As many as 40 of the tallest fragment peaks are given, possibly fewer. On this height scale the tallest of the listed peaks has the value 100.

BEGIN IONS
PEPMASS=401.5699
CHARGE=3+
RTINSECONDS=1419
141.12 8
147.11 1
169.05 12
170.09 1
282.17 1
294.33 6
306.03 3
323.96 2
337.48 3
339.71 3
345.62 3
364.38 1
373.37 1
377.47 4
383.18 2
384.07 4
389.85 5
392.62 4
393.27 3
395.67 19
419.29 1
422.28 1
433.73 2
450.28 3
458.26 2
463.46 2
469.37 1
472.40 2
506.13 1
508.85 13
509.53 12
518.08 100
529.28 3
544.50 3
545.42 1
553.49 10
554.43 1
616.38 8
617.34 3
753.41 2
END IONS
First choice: PAPAIHSAPTIK
Assignment confidence: 99%
Other possibilities: -
Observed mass: 1201.688 Da; Cleavage: one end was not made by the enzyme; Residues the ladder does not order: P3-I5, P9-T10, I11-K12
Explained peaks:
y10(2+): 518.08
precursor-H2O(3+): 395.67
y10-H2O(2+): 508.85
y10-NH3(2+): 509.53
b2: 169.05
y11(2+): 553.49
y6: 616.38
a2: 141.12
b6(2+): 294.33
y7(2+): 377.47
b5: 450.28
y11-H2O(2+): 544.50
y5: 529.28
y6 iso1: 617.34
y4: 458.26
b10(2+): 472.40
y7: 753.41

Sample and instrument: Sample conditions: run type: standard; material: synthetic tryptic peptide pool. MS2 spectra: CID, acquired on Orbitrap Fusion ETD. Low-resolution MS/MS; allow 0.5 m/z on fragment masses. Material: synthetic peptides.